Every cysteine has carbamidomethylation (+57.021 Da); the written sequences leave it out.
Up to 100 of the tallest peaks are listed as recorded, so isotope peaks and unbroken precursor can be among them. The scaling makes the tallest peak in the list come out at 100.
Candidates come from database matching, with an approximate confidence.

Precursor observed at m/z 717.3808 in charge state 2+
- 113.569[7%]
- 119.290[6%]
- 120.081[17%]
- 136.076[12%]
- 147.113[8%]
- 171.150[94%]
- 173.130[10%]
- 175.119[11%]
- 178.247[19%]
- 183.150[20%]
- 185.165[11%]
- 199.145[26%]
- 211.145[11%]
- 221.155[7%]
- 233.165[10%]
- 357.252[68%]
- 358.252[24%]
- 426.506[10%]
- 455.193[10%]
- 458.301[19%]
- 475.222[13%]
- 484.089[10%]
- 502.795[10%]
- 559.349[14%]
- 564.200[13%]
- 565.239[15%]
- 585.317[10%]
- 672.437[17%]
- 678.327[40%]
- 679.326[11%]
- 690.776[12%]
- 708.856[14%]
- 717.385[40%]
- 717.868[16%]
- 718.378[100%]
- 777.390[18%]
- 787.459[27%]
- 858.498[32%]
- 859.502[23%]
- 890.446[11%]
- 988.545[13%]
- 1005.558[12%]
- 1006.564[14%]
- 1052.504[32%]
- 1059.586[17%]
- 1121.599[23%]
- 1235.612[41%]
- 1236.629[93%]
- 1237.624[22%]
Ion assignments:
147.113 → y1 +K
357.252 → y3 +PL
458.301 → y4 +T
559.349 → y5 +T
672.437 → y6 +I
787.459 → y7 +D
858.498 → y8 +A
1005.558 → y9 +F
1235.612 → y11 +DD
199.145 → b2 +VV
988.545 → y9-NH3
171.150 → a2
717.385 → precursor++
183.150 → PL-CO internal
211.145 → PL internal
120.081 → Imm-F
358.252 → y3 isotope
859.502 → y8 isotope
1006.564 → y9 isotope
Peptide: VVDDFADITTPLK
Posterior probability: 99%
Could also be: none in contention
Modifications: none
Precursor mass error: +1.5 ppm
Share of listed intensity explained: 47%
From protein: Vinculin (deb-1, P19826)
Location: 571-583
Neutral mass: 1432.747 Da

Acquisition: The sample analysed here came from Caenorhabditis elegans. Conditions of this sample: material: whole body; genotype: wild type; treatment: Pseudomonas lurida MYb11; time: 12 h post L4 (young adult); medium: peptone-free medium plates. Enzyme used for proteolysis: trypsin. Instrument and fragmentation method: Orbitrap Fusion Lumos, HCD.